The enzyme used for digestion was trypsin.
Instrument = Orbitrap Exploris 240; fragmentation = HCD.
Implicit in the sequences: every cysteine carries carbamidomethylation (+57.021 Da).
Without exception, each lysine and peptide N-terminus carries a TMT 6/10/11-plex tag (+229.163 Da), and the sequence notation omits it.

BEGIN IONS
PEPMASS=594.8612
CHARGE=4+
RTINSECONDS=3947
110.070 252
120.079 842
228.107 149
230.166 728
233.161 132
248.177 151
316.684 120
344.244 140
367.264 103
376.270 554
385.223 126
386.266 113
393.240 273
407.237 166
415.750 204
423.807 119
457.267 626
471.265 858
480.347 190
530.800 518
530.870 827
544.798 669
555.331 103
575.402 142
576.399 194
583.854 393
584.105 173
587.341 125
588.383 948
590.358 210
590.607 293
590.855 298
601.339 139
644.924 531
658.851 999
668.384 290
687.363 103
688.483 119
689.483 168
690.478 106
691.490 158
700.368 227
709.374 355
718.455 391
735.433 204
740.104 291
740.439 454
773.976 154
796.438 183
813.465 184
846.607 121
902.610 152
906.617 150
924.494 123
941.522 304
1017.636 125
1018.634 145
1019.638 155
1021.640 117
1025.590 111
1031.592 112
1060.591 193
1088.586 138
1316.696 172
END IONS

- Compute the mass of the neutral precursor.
  Computed: 2375.416 Da. Method: (m/z − 1.00728) × 4.

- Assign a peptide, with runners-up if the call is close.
  RPTTQQFIDTIIKK [0.99]

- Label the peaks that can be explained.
  376.270  y1
367.264  y2 2+
846.607  y3
423.807  y3 2+
480.347  y4 2+
530.870  y5 2+
588.383  y6 2+
644.924  y7 2+
718.455  y8 2+
386.266  b1
813.465  b5
407.237  b5 2+
941.522  b6
471.265  b6 2+
1088.586  b7
544.798  b7 2+
601.339  b8 2+
1316.696  b9
658.851  b9 2+
709.374  b10 2+
773.976  y9-NH3 2+
668.384  b4-NH3
796.438  b5-NH3
924.494  b6-NH3
700.368  b10-H2O 2+
1060.591  a7
590.358  prec-H2O 4+
590.607  prec-NH3 4+
120.079  imm F
230.166  cleaved tag
590.855  prec-NH3 4+ isotope

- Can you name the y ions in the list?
  y1, y2, y3, y4, y5, y6, y7 and y8.

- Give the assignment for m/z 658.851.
  You are looking at b9 2+ at m/z 658.851, which corresponds to the first 9 residues (RPTTQQFID), charge 2+.